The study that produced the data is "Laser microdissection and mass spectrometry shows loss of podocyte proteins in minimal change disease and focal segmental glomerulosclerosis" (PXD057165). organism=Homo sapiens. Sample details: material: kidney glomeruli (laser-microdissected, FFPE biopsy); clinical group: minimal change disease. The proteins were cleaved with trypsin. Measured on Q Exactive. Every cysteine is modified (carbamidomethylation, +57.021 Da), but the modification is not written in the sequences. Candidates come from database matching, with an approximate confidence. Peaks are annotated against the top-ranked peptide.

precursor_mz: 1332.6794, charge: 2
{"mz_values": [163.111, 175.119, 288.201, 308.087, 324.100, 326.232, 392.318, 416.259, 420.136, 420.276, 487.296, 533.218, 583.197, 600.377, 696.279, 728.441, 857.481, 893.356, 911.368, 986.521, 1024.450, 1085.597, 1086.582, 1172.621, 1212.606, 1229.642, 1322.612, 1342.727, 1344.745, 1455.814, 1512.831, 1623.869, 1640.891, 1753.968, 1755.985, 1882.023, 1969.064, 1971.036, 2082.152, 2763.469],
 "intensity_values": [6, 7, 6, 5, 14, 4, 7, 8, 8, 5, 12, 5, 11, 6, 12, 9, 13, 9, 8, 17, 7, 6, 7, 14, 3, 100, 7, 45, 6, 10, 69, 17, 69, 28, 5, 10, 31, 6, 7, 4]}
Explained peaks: 175.119 y1 +R | 288.201 y2 +L | 416.259 y3 +Q | 487.296 y4 +A | 600.377 y5 +L | 728.441 y6 +Q | 857.481 y7 +E | 986.521 y8 +E | 1085.597 y9 +V | 1172.621 y10 +S | 1229.642 y11 +G | 1342.727 y12 +I | 1455.814 y13 +L | 1512.831 y14 +G | 1640.891 y15 +Q | 1753.968 y16 +I | 1882.023 y17 +Q | 1969.064 y18 +S | 2082.152 y19 +L | 324.100 b2 +YC | 583.197 b4 +MQ | 696.279 b5 +L | 911.368 b7 +SQ | 1024.450 b8 +I | 1322.612 b11 +QGL | 1212.606 y11-NH3 | 1623.869 y15-NH3 | 893.356 b7-H2O | 420.136 int(CMQ) | 533.218 int(CMQL)
Sequence: YCMQLSQIQGLIGSVEEQLAQLR - firm, 99%
Calculated monoisotopic mass: 2663.3411 Da | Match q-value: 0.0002 | Source protein: Keratin, type I cytoskeletal 16 (KRT16, P08779) | Protein positions: 368-390 | Species: Homo sapiens | Order not shown by the fragments: Y1-C2, M3-Q4